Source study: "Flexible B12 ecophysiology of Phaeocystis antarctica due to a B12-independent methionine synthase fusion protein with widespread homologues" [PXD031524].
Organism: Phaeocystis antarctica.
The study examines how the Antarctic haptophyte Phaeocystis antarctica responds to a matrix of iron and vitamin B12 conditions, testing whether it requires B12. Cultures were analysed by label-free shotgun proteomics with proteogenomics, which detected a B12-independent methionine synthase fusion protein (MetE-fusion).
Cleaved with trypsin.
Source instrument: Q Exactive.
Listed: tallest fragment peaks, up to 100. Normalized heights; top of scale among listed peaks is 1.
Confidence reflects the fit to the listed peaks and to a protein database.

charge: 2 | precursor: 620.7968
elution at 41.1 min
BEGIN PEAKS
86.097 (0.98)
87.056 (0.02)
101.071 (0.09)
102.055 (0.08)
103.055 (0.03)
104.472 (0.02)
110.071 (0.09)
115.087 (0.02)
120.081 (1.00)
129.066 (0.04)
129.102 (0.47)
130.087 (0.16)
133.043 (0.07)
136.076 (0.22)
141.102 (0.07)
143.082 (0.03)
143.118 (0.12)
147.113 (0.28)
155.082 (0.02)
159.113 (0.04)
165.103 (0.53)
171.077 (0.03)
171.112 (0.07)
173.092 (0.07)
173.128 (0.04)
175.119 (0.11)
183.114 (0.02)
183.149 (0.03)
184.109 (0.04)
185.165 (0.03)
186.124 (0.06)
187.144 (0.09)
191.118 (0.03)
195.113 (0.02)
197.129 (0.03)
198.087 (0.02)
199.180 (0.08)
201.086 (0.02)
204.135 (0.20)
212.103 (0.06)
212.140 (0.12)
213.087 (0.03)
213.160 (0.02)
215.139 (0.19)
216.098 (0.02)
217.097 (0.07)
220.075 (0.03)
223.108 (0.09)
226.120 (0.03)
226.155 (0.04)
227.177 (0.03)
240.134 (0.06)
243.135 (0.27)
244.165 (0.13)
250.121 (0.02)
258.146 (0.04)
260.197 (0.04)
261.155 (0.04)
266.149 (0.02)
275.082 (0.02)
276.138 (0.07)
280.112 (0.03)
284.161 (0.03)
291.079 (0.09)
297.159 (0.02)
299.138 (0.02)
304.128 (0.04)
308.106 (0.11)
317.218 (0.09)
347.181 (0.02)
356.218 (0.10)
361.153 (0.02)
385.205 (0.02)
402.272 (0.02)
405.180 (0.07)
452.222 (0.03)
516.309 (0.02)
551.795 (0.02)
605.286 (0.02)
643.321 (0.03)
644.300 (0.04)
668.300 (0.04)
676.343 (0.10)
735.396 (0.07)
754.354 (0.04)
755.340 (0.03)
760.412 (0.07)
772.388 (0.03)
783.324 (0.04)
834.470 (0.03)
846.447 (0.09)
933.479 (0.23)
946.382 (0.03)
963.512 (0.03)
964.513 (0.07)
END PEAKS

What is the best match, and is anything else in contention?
{"FC(+57.02)SGLC(+57.02)NAALK": 0.99}

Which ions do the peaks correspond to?
* 147.113 = y1
* 260.197 = y2
* 402.272 = y4
* 516.309 = y5
* 676.343 = y6
* 846.447 = y8
* 933.479 = y9
* 308.106 = b2
* 129.102 = y1-H2O
* 130.087 = y1-NH3
* 280.112 = a2
* 240.134 = int. SGL-H2O
* 258.146 = int. SGL
* 86.097 = imm. L/I
* 87.056 = imm. N
* 120.081 = imm. F
* 133.043 = imm. C(cam)

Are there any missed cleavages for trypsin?
No site was missed.

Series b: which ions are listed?
b2.

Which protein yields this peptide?
Uncharacterized protein (PANT1444_LOCUS5623, A0A7S0E964), residues 174 to 184.